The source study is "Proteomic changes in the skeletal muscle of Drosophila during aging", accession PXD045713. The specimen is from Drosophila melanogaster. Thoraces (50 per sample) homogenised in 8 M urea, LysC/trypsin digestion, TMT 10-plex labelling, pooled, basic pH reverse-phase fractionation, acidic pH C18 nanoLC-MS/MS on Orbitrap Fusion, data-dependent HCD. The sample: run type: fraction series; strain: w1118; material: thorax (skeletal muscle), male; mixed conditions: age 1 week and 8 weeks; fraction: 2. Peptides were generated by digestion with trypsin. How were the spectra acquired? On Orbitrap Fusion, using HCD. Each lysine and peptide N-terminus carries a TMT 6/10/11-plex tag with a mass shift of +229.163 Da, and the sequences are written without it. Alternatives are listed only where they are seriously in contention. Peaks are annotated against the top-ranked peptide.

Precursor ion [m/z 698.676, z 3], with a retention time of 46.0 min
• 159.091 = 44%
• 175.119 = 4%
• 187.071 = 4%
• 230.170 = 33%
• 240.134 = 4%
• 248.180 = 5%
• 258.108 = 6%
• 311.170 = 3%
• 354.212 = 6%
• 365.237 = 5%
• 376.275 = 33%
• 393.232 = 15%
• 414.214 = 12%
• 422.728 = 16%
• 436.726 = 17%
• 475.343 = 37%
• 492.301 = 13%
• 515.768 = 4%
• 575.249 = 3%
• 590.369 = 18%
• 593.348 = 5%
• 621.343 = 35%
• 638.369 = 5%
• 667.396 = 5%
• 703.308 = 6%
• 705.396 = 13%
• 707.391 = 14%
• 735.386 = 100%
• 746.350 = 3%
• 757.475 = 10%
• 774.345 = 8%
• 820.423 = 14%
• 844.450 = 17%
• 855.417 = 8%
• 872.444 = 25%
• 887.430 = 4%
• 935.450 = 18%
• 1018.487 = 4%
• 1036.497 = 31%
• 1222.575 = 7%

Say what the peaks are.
[(376.275, "y(1)"), (475.343, "y(2)"), (590.369, "y(3)"), (705.396, "y(4)"), (820.423, "y(5)"), (935.450, "y(6)"), (1036.497, "y(7)"), (1222.575, "y(8)"), (393.232, "b(1)"), (492.301, "b(2)"), (621.343, "b(3)"), (735.386, "b(4)"), (872.444, "b(5)"), (436.726, "b(5)(2+)"), (1018.487, "y(7)-H2O"), (855.417, "b(5)-NH3"), (365.237, "a(1)"), (593.348, "a(3)"), (707.391, "a(4)"), (844.450, "a(5)"), (159.091, "imm. W"), (230.170, "whole tag")]

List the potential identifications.
YVENHWTDDDDVK, 99%

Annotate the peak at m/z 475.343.
m/z 475.343 = y(2); the last 2 residues (VK), charge 1+.

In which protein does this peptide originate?
Importin-9 (Ipo9, Q9VGP4), residues 76 to 88.

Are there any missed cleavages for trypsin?
Zero missed sites.